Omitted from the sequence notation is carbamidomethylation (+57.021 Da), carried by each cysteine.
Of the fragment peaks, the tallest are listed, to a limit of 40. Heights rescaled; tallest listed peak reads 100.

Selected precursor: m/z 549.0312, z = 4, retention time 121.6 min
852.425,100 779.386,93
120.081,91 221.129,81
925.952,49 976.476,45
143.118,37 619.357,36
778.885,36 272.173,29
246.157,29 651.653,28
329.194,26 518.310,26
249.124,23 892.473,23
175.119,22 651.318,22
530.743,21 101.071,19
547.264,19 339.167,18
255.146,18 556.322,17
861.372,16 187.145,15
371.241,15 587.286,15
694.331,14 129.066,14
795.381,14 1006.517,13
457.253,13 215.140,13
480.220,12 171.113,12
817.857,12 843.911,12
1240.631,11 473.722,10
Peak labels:
y1 +R: 175.12
y2 +P: 272.17
y3 +V: 371.24
y4 +F: 518.31
y5 +T: 619.36
y6 +C: 779.39
y7 +I: 892.47
y8 +N: 1006.52
y10 +PH: 1240.63
y12^2 +CR: 778.89
y13^2 +F: 852.43
y14^2 +F: 925.95
y15^2 +T: 976.48
b10^2: 651.32
y2-17: 255.15
y13-17^2: 843.91
TF-28 internal: 221.13
TF internal: 249.12
F immonium: 120.08
ID: [Carbamyl]-VVTFFCRPHNICTFVPR, strong
Monoisotopic mass: 2192.0772 Da
Intensity explained: 67%
Bonds covered: 13 of 16
Precursor neutral mass: 2192.096 Da
Order taken from the database: V1-V2, C6-R7, P8-H9

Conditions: Source organism: Homo sapiens. Fragmentation = HCD.